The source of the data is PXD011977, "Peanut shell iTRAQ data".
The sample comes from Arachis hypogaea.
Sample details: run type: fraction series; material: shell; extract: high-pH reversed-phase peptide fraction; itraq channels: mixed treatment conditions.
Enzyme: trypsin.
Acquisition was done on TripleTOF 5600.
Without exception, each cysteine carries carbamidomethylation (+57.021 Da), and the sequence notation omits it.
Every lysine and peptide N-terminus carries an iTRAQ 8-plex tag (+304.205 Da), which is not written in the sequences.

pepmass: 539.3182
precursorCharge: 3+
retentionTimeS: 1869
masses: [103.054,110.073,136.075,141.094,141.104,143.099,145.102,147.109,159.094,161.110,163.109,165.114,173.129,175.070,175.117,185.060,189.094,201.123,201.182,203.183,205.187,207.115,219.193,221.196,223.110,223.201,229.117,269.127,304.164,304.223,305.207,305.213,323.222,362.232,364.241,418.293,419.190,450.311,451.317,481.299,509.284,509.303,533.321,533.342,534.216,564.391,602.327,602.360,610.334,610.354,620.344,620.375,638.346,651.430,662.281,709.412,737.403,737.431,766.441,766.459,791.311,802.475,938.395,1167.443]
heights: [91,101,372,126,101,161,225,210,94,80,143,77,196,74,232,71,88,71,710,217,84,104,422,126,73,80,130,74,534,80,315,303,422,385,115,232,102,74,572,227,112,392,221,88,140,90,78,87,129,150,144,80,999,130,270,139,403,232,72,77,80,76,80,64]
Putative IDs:
1) GFEVIDSIK (prob. 99%)
Calculated mass: 1614.9442 Da
Cleavages seen: 7 of 8
Neutral mass: 1614.933 Da
Fragment matches:
305.21,tag ion
362.23,b1
451.32,y1
481.30,a2
509.30,b2
533.32,prec-H2O³⁺
610.35,a3
638.35,b3
651.43,y3
709.41,a4
737.40,b4
766.46,y4